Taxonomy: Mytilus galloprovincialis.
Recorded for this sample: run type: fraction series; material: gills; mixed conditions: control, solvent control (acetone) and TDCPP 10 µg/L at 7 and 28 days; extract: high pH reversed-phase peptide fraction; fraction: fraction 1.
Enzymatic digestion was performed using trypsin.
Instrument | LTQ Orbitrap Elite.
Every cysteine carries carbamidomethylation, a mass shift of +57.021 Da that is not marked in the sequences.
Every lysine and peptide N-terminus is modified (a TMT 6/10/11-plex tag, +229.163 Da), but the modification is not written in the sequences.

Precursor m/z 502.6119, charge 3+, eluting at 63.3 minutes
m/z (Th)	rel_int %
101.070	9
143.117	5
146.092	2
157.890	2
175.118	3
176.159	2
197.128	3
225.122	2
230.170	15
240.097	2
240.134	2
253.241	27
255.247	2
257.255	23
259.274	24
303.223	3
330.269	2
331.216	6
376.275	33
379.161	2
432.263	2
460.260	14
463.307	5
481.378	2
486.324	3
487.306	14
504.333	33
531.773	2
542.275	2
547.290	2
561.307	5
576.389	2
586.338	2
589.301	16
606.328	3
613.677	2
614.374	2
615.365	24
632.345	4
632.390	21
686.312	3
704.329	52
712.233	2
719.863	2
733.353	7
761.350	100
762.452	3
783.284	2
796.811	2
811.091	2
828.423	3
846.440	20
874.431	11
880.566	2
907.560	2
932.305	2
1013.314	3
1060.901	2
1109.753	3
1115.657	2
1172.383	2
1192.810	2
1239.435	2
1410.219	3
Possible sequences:
* TEEDGIQQK	near certain
Mods: only the fixed ones | Chemical formula: C58[13C]8H110N14[15N]2O23 | Matched intensity: 70% | Bond coverage: 8 of 8 | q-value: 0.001 | From protein: Rootletin (MGAL_10B000947, A0A8B6DRF6) | Neutral mass: 1504.814 Da | Order not shown by the fragments: none
Peaks accounted for:
376.275	y(1)+
504.333	y(2)+
632.390	y(3)+
331.216	b(1)+
460.260	b(2)+
589.301	b(3)+
704.329	b(4)+
761.350	b(5)+
874.431	b(6)+
486.324	y(2)-H2O+
487.306	y(2)-NH3+
615.365	y(3)-NH3+
686.312	b(4)-H2O+
303.223	a(1)+
432.263	a(2)+
561.307	a(3)+
733.353	a(5)+
846.440	a(6)+
101.070	imm. Q
230.170	tag ion